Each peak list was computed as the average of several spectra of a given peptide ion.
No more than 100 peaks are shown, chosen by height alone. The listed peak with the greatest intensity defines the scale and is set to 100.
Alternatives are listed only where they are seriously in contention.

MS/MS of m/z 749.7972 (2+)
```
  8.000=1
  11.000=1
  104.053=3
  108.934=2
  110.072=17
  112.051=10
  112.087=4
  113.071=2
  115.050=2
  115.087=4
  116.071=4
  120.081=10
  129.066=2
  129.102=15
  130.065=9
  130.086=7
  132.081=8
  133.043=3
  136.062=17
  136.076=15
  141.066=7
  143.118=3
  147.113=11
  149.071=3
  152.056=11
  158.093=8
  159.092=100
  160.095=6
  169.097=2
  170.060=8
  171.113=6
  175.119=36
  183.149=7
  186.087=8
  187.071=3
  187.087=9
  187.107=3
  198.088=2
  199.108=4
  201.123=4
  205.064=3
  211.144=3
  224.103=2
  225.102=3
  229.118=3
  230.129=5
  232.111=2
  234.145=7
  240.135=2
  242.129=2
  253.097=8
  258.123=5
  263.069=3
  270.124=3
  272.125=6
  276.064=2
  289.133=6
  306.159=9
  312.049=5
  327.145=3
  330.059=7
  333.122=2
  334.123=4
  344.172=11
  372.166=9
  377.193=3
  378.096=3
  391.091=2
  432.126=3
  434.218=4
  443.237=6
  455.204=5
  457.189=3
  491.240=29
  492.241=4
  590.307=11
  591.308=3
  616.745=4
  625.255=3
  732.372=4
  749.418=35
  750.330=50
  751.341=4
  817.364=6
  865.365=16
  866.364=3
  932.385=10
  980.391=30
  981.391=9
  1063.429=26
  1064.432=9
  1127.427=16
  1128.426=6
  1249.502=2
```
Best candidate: GGAWM[Oxidation]DDC[Carbamidomethyl]VGQMR
Reliability: near certain, 99%
Chemical formula: C59H91N19O21S3; Bonds covered: 10 of 12; Source protein: Oligopeptidase A (prlC, P27298); Location: 419-431; Species: Escherichia coli; Stretches of unproven order: D7-C8
What each peak is:
175.119 y1+ +R
306.159 y2+ +M
434.218 y3+ +Q
491.240 y4+ +G
590.307 y5+ +V
865.365 y7+ +DC[Carbamidomethyl]
980.391 y8+ +D
1127.427 y9+ +M[Oxidation]
115.050 b2+ +GG
186.087 b3+ +A
372.166 b4+ +W
289.133 y2-NH3+
1063.429 y9-CH4SO+
1249.502 y10-CH4SO+
455.204 b5-CH4SO+
158.093 a3+
344.172 a4+
129.066 internal GA
230.129 internal AW-CO
258.123 internal AW
263.069 internal M[Oxidation]D
276.064 internal DC[Carbamidomethyl]
334.123 internal WM[Oxidation]
378.096 internal M[Oxidation]DD
391.091 internal DDC[Carbamidomethyl]
104.053 imm(M)
112.087 imm(R-NH3)
133.043 imm(C(cam))
159.092 imm(W)
160.095 imm(W) iso1
492.241 y4+ iso1
591.308 y5+ iso1
866.364 y7+ iso1
981.391 y8+ iso1
1064.432 y9-CH4SO+ iso1
1128.426 y9+ iso1

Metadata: The sample comes from Escherichia coli. Fragmentation method: HCD.